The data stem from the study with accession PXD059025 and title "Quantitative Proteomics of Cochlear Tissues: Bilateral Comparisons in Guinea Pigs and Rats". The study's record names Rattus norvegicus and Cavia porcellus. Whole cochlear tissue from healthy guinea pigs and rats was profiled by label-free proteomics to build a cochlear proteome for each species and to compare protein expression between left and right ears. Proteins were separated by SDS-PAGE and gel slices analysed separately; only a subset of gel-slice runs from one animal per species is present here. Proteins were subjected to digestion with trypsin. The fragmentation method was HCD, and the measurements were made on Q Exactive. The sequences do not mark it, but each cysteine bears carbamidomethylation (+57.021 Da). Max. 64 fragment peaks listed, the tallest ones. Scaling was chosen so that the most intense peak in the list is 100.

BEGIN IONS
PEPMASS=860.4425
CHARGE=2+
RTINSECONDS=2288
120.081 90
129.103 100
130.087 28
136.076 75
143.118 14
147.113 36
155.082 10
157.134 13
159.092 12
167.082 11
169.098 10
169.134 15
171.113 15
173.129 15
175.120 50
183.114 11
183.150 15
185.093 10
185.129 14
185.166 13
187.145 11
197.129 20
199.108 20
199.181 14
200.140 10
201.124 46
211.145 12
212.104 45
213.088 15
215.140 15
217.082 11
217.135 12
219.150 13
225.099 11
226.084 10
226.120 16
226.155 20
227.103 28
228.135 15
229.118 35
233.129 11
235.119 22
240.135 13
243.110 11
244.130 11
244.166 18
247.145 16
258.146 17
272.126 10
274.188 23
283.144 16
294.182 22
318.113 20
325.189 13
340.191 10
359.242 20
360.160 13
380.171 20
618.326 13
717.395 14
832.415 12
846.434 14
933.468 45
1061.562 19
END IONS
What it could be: {"DLMADLKSEVSGDLAR": "99%"}
Chemical formula: C71H122N20O27S; Calculated monoisotopic mass: 1718.8509 Da; Bond coverage: 9 of 15; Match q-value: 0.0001; Organism: Cavia porcellus
Ions assigned: 175.120 y1, 201.124 a2, 226.120 int(VSG-H2O), 229.118 b2, 244.130 int(VSG), 318.113 int(MAD), 359.242 y3, 360.160 b3, 618.326 y6, 717.395 y7, 846.434 y8, 933.468 y9, 1061.562 y10